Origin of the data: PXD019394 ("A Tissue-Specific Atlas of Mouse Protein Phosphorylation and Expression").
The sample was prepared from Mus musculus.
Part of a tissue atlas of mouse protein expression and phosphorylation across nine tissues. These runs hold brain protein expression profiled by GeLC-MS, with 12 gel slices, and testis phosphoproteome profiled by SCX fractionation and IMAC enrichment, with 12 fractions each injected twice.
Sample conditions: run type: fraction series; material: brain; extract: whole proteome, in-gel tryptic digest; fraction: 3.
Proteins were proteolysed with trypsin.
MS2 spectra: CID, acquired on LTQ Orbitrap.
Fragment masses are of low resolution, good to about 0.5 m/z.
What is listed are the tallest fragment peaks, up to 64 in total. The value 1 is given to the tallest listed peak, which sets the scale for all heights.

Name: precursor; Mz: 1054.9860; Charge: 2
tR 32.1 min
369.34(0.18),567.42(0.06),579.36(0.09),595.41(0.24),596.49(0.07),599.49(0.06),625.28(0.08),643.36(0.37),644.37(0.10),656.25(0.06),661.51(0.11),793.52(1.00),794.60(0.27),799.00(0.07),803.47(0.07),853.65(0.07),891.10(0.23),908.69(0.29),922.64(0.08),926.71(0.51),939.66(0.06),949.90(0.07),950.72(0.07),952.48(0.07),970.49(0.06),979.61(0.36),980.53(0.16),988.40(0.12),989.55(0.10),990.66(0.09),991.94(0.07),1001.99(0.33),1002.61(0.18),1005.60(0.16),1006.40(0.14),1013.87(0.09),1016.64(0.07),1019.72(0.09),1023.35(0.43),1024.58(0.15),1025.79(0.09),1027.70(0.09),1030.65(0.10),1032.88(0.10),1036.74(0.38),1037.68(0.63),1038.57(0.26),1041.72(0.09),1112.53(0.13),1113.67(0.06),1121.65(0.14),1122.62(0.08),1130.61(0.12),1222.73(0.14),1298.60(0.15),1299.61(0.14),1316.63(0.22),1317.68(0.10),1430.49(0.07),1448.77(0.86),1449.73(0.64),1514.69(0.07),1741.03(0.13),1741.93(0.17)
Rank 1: EQAGQM[Oxidation]PETAAGEPTPEPPR
Assignment confidence: 99%
Mods: oxidation on M6 | Elemental formula: C87H137N25O34S | Monoisotopic mass: 2107.9480 Da | Explained intensity: 56% | Bond coverage: 10 of 19 | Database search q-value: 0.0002
Ion assignments: 369.34 is y3 | 595.41 is y5 | 596.49 is y5 M+1 | 643.36 is b6-H2O | 661.51 is b6 | 793.52 is y7 | 794.60 is y7 M+1 | 853.65 is y16-H2O(2+) | 891.10 is y17(2+) | 922.64 is y8 | 926.71 is y18(2+) | 970.49 is b9-H2O | 979.61 is y9 | 980.53 is y9 M+1 | 988.40 is b9 | 989.55 is b9 M+1 | 1112.53 is b11-H2O | 1121.65 is y11 | 1122.62 is y11 M+1 | 1130.61 is b11 | 1222.73 is y12 | 1298.60 is b13-H2O | 1316.63 is b13 | 1317.68 is b13 M+1 | 1448.77 is y14 | 1449.73 is y14 M+1 | 1514.69 is b15